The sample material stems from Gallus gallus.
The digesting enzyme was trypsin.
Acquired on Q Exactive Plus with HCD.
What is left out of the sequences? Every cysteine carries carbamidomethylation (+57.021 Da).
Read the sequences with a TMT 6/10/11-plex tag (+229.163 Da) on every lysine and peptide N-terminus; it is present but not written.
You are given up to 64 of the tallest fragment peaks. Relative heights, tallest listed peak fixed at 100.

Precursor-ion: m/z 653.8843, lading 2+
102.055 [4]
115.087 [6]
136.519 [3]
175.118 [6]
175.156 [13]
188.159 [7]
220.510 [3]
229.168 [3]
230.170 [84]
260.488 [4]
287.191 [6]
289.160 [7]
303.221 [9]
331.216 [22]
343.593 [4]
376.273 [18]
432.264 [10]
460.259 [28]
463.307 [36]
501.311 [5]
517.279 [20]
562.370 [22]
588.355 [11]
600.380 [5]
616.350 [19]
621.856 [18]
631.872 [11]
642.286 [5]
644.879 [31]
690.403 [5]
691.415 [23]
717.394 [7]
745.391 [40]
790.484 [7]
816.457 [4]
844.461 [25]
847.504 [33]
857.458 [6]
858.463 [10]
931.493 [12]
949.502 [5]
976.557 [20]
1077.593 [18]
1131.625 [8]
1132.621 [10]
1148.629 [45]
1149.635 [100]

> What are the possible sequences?
#1 TEGVEVSK | very high, 99%

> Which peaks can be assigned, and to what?
376.273 y1, 463.307 y2, 562.370 y3, 691.415 y4, 790.484 y5, 847.504 y6, 976.557 y7, 331.216 b1, 460.259 b2, 517.279 b3, 616.350 b4, 745.391 b5, 844.461 b6, 931.493 b7, 303.221 a1, 432.264 a2, 588.355 a4, 717.394 a5, 644.879 prec-H2O^2+, 102.055 immonium E, 230.170 intact tag

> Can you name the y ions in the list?
y1, y2, y3, y4, y5, y6 and y7.

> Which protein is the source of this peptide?
Probable ATP-dependent RNA helicase DDX46 (DDX46, E1BSC0), residues 121 to 128.

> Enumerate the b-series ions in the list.
b1, b2, b3, b4, b5, b6 and b7.